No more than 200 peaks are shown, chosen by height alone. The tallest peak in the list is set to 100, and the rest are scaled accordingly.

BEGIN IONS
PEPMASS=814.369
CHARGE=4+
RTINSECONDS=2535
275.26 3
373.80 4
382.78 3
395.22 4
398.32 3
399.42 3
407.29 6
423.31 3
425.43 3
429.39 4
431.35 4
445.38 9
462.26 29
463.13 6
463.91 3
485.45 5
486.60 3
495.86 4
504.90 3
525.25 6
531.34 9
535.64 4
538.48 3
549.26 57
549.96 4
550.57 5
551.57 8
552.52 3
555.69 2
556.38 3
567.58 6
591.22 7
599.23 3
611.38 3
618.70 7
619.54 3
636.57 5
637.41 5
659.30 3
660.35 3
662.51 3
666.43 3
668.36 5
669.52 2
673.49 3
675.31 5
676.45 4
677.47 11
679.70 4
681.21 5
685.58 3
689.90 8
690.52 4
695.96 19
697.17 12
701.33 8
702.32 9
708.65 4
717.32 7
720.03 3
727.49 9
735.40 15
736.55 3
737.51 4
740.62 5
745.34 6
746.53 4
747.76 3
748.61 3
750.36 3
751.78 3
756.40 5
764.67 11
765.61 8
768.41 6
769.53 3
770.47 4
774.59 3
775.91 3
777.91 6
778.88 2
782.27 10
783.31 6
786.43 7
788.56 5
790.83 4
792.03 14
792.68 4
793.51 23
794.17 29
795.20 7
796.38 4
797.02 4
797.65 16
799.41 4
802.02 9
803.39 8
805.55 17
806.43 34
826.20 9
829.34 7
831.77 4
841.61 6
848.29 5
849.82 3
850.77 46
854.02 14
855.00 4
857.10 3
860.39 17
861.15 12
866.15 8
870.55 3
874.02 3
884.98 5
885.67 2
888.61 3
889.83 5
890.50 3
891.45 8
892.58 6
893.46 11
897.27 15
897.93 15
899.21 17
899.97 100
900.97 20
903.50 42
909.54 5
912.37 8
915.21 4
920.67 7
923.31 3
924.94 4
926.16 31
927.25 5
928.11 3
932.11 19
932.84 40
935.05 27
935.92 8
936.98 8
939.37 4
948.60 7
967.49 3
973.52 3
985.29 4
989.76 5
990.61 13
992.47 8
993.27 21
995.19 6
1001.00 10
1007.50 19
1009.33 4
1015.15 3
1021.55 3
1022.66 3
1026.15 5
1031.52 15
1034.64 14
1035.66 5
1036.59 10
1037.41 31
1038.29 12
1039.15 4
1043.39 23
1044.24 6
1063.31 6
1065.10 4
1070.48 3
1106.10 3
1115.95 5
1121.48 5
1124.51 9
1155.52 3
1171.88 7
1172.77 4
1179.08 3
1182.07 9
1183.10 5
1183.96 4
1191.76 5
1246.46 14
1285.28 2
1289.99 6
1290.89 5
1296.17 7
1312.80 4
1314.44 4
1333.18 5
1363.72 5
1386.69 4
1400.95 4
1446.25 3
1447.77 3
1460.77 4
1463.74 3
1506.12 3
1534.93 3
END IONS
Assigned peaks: 462.26 = y4+, 549.26 = y5+, 677.47 = y6+, 1007.50 = y9+, 1386.69 = y12+, 793.51 = b14++, 935.05 = b17++, 992.47 = b18++, 1043.39 = b19++, 695.96 = b19+++, 1124.51 = b20++, 1182.07 = b21++, 1246.46 = b22++, 860.39 = b23+++, 932.11 = b25+++, 531.34 = y5-H2O+, 445.38 = b8++ or y4-NH3+, 463.13 = y4+ M+1
Sequences that fit: {"SSTHPQHNPNENEILVADTYDQSQSPM[Oxidation]AK": 0.99}
Modifications: oxidation on M27; Chemical formula: C135H208N40O52S; Matched intensity: 19%; Protein match: DNA endonuclease RBBP8 (RBBP8, Q99708); Measured neutral mass: 3253.447 Da

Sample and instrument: Origin (species): Homo sapiens. Digestion protease: trypsin. Precursors were fragmented using CID; instrument: LTQ Orbitrap Velos. Fragment tolerance: 0.5 m/z.